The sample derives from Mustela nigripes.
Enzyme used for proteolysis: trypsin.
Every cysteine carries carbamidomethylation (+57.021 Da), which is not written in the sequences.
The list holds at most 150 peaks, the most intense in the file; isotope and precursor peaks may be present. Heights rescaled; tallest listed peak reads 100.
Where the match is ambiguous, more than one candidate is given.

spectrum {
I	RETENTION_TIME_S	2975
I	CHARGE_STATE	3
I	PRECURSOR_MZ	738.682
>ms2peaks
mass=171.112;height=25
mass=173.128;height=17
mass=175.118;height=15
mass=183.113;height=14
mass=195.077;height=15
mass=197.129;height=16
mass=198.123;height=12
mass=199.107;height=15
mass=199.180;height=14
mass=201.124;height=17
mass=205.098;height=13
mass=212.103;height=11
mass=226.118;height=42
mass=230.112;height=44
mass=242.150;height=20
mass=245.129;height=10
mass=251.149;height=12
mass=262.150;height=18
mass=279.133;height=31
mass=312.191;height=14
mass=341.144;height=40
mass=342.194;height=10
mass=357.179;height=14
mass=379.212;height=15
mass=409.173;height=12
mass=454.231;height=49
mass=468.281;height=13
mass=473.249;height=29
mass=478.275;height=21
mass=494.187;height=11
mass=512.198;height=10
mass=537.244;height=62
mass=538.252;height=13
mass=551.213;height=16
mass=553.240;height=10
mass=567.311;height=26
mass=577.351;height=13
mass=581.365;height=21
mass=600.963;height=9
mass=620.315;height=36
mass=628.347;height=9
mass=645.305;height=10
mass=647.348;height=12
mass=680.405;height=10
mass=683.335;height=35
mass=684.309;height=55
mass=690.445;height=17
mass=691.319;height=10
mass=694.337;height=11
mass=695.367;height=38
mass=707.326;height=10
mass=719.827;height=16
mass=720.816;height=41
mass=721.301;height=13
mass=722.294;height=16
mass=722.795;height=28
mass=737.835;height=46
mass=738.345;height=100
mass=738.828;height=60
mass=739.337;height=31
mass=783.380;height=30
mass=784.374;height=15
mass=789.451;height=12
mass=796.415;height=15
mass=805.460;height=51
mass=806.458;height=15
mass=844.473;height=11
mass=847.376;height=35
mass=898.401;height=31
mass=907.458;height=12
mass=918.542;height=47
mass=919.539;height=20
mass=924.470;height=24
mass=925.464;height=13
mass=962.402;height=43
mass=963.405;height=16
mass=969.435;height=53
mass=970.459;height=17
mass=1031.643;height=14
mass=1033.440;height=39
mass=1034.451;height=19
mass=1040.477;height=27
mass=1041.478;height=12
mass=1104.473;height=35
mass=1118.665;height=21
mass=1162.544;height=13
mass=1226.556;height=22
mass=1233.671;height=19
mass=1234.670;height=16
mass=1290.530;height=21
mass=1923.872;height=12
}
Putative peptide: TQPQDLIQWAADYFGAM[Oxidation]SR, confident
Molecular formula: C98H144N26O31S
Matched intensity: 43%
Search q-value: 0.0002
Protein match: Rhophilin associated tail protein 1 (ROPN1, M3XZ13)
Residues: 28-46
Observed mass: 2213.024 Da
Fragment annotation: y1 at 175.12, y3^2 at 205.10, b2-18 at 212.10, b2 at 230.11, y2 at 262.15, PQD internal at 341.14, PQDL internal at 454.23, y5-64 at 473.25, y5 at 537.24, y5 M+1 at 538.25, PQDLI internal at 567.31, y6-64 at 620.32, b6 at 683.34, y6 at 684.31, PQDLIQ internal at 695.37, y7-64 at 783.38, b7 at 796.42, y7 at 847.38, y8-64 at 898.40, b8-17 at 907.46, b8 at 924.47, y8 at 962.40, y8 M+1 at 963.41, y9-64 at 969.44, y9 at 1033.44, y9 M+1 at 1034.45, y10-64 at 1040.48, y10-64 M+1 at 1041.48, y10 at 1104.47, y11-64 at 1226.56